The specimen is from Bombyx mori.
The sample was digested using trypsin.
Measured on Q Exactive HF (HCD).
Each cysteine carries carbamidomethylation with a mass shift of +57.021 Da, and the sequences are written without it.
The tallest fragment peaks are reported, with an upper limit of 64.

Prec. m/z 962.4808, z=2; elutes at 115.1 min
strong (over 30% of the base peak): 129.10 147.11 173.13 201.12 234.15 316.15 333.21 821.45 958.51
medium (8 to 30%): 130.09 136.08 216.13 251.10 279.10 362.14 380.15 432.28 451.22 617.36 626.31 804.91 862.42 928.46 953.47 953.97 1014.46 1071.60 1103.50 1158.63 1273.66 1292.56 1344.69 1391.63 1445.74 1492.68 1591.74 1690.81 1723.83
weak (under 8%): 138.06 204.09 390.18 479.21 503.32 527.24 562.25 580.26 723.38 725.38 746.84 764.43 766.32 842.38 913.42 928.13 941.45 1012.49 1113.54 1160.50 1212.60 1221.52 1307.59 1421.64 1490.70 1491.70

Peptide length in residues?
It has 18 residues.

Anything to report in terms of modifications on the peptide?
No, there is none to report.

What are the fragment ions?
y1 +K: 147.11
y2 +S: 234.15
y3 +V: 333.21
y4 +V: 432.28
y5 +A: 503.32
y6 +N: 617.36
y7 +F: 764.43
y8 +G: 821.45
y9 +H: 958.51
y10 +L: 1071.60
y11 +S: 1158.63
y12 +D: 1273.66
y13 +A: 1344.69
y14 +T: 1445.74
y14^2: 723.38
y15^2 +Y: 804.91
y16 +D: 1723.83
y16^2: 862.42
b2 +TV: 201.12
b3 +D: 316.15
b4 +Y: 479.21
b5 +T: 580.26
b7 +AD: 766.32
b10 +SLH: 1103.50
b12 +GF: 1307.59
b13 +N: 1421.64
b14 +A: 1492.68
b14^2: 746.84
b15 +V: 1591.74
b16 +V: 1690.81
y1-H2O: 129.10
y1-NH3: 130.09
y2-H2O: 216.13
b5-H2O: 562.25
a2: 173.13
a4: 451.22
prec-H2O^2: 953.47
int DY-CO: 251.10
int DY: 279.10
int DYT-H2O: 362.14
int DYT: 380.15
int GFNA: 390.18
imm(Y): 136.08
prec-H2O^2 M+1: 953.97

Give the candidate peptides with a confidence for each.
  TVDYTADSLHGFNAVVSK - almost certain, 99%

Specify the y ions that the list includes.
y1, y2, y3, y4, y5, y6, y7, y8, y9, y10, y11, y12, y13, y14, y15 and y16.

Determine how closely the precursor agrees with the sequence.
Calc. m/z 962.4760, error +5.0 ppm.

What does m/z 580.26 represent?
The ion b5 accounts for m/z 580.26: the first 5 residues (TVDYT), charge 1+.